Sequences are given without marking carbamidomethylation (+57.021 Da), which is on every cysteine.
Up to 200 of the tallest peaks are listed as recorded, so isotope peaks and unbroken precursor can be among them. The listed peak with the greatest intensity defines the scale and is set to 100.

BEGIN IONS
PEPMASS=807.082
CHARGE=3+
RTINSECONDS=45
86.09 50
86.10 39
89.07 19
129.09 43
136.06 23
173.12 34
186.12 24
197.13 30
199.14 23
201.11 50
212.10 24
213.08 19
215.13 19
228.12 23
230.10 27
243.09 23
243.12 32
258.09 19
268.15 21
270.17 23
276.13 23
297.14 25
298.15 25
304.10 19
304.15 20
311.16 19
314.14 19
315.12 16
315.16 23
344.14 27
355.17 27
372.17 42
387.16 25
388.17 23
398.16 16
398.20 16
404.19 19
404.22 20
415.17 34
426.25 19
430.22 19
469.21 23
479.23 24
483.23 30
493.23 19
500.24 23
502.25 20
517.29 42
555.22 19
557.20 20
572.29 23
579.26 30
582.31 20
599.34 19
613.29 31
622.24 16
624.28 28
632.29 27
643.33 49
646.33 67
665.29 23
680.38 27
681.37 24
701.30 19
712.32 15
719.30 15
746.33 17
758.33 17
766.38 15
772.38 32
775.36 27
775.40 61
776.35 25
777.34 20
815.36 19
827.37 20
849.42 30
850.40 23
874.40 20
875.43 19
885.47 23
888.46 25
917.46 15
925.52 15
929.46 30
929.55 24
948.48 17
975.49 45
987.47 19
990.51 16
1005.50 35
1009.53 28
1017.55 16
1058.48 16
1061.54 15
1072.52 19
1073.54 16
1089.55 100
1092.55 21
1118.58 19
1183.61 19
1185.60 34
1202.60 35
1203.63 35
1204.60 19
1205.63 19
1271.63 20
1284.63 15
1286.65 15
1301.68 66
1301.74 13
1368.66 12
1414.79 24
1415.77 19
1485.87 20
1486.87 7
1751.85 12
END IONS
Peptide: GVISYATNQALVINSLEELQEK
Assignment confidence: 90%
Modified residues: none
Calculated monoisotopic mass: 2418.2642 Da
Bonds covered: 8 of 21
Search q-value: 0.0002
Source protein: 4-hydroxy-3-methylbut-2-enyl diphosphate reductase (ispH, A0A0B2EEE6)
Matched peaks: L/I immonium 86.10 | y5-NH3^2 315.16 | y3 404.22 | y4 517.29 | y7 888.46 | y8 975.49 | b10-H2O 987.47 | b10 1005.50 | y9-NH3 1072.52 | y9 1089.55 | b11 1118.58 | y10-NH3 1185.60 | y10 1202.60 | y11 1301.68 | y12 1414.79

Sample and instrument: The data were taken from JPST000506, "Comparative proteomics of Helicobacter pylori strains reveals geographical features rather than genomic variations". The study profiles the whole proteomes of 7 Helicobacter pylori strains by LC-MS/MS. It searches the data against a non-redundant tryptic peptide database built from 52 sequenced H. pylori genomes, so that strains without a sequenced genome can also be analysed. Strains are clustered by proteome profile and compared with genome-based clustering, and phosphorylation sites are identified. Sample details: organism: Helicobacter pylori. Digestion enzyme: trypsin.